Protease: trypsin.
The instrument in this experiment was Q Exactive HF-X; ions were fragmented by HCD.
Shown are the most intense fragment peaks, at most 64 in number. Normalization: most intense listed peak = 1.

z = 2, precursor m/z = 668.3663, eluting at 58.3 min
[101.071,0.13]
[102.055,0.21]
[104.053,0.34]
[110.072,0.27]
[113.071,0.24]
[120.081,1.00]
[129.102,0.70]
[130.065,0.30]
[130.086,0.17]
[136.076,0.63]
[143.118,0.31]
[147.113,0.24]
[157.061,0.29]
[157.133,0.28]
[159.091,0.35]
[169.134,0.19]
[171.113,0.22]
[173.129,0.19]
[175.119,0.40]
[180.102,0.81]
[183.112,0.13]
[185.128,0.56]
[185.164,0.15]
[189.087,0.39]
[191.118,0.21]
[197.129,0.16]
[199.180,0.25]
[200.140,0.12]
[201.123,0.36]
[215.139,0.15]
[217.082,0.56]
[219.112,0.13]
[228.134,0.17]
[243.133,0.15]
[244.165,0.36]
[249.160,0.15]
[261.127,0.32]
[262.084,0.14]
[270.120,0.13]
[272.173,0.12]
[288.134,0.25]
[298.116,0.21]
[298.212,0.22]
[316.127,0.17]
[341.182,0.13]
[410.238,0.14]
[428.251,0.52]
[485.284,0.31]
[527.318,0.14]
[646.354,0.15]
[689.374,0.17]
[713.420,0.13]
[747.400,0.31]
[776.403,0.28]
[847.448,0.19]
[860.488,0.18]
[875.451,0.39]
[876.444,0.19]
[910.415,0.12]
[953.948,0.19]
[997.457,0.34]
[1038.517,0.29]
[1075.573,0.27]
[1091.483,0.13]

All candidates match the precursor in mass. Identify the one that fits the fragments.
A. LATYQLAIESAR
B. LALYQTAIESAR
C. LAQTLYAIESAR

Option B, LALYQTAIESAR. Matching the b and y ions to the spectrum gives 3 for A, 7 for B and 4 for C.

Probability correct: 0.99
Fragment assignments:
101.07: immonium Q
102.06: immonium E
136.08: immonium Y
157.13: a2
175.12: y1
185.13: b2
298.21: b3
646.35: y6
747.40: y7
875.45: y8
1038.52: y9
Likely interfering peptide: IM[+15.9949]NTFSVVPSPK/2 at m/z 668.35, with y1 147.11, y2 244.17, b2 261.13, y4 428.25, y5 527.32, y7 713.42, y8 860.49, y10 1075.57